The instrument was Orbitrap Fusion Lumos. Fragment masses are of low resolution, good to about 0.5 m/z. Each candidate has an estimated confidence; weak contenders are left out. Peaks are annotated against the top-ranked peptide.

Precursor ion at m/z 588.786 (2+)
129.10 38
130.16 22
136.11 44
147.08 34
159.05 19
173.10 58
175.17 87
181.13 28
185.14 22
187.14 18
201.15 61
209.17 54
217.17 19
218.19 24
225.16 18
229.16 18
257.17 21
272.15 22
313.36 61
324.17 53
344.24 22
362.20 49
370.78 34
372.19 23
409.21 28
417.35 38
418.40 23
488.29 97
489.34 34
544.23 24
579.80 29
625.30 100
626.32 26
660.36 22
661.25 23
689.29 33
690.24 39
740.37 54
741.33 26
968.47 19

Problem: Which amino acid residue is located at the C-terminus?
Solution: Arginine, R.

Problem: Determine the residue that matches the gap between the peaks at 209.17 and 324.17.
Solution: The separation is 115.00, consistent with aspartate (D) at residue mass 115.03.

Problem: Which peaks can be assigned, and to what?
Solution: 175.17 (y1 +R) | 417.35 (y3 +LE) | 488.29 (y4 +A) | 625.30 (y5 +H) | 313.36 (y5²⁺) | 740.37 (y6 +D) | 370.78 (y6²⁺) | 968.47 (y8 +DL) | 209.17 (b2 +[-17.0265]-QP) | 324.17 (b3 +D) | 689.29 (b6 +LDH) | 181.13 (a2) | 409.21 (a4) | 579.80 (precursor-H2O²⁺) | 489.34 (y4 iso1) | 626.32 (y5 iso1) | 741.33 (y6 iso1)

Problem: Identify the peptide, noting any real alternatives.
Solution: {"[-17.0265]-QPDLDHALER": "99%"}